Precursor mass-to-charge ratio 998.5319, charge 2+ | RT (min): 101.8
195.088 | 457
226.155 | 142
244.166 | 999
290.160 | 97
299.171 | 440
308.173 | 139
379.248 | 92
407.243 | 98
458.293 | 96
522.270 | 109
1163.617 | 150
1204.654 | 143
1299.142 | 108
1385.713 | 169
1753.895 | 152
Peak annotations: 244.166 = y2 | 458.293 = y4 | 195.088 = b2 | 308.173 = b3 | 407.243 = b4 | 522.270 = b5 | 226.155 = y2-18 | 290.160 = b3-18 | 379.248 = a4 | 299.171 = internal LGQ
Top hit: HGLVDASLGQAIFNDTLPK, probable
Share of listed intensity explained: 79%
Backbone bonds with an ion: 6 of 18
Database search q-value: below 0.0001

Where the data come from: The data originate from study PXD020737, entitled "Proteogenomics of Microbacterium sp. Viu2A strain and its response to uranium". Organism: Microbacterium sp. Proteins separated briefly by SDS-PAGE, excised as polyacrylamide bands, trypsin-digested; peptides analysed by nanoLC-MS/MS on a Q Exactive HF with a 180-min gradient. Conditions of this sample: strain: Viu2A. Enzyme: trypsin. Note that the instrument was Q Exactive HF.